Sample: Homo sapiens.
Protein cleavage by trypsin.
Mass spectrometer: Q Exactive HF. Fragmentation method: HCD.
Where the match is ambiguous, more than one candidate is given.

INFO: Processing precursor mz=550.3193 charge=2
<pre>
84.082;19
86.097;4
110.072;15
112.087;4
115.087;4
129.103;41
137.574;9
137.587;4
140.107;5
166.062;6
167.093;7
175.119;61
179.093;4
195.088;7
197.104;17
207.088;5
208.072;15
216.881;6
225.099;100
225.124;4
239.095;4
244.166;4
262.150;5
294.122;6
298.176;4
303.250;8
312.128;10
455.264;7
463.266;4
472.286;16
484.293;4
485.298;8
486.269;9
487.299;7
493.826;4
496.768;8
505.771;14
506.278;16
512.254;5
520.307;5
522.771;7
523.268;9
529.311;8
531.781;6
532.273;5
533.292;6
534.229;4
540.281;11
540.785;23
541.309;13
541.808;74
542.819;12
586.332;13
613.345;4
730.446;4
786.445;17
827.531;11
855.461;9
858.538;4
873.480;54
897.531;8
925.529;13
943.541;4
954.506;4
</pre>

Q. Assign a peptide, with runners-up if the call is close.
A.
1. KAQREQAIR	0.90

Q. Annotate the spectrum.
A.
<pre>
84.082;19 K-17 immonium
86.097;4 L/I immonium
110.072;15 ?
112.087;4 R-17 immonium
115.087;4 ?
129.103;41 ?
137.574;9 ?
137.587;4 ?
140.107;5 ?
166.062;6 ?
167.093;7 ?
175.119;61 y1
179.093;4 ?
195.088;7 ?
197.104;17 ?
207.088;5 ?
208.072;15 ?
216.881;6 ?
225.099;100 ?
225.124;4 ?
239.095;4 ?
244.166;4 ?
262.150;5 ?
294.122;6 ?
298.176;4 ?
303.250;8 ?
312.128;10 ?
455.264;7 ?
463.266;4 b8(2+)
472.286;16 ?
484.293;4 b4
485.298;8 ?
486.269;9 y8(2+)
487.299;7 y4
493.826;4 ?
496.768;8 ?
505.771;14 ?
506.278;16 ?
512.254;5 ?
520.307;5 ?
522.771;7 ?
523.268;9 ?
529.311;8 ?
531.781;6 ?
532.273;5 ?
533.292;6 ?
534.229;4 ?
540.281;11 ?
540.785;23 ?
541.309;13 p-18(2+)
541.808;74 p-17(2+)
542.819;12 ?
586.332;13 ?
613.345;4 b5
730.446;4 ?
786.445;17 ?
827.531;11 ?
855.461;9 ?
858.538;4 ?
873.480;54 ?
897.531;8 a8
925.529;13 b8
943.541;4 ?
954.506;4 y8-17
</pre>

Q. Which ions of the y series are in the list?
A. y1, y4 and y8.

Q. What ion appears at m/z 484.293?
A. The signal at m/z 484.293 is annotated b4: the first 4 residues (KAQR), charge 1+.

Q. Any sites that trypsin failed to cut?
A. Total missed: 2 (after K1 and R4).

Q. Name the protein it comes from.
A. Large ribosomal subunit protein eL24 (RPL24, P83731), residues 102 to 110.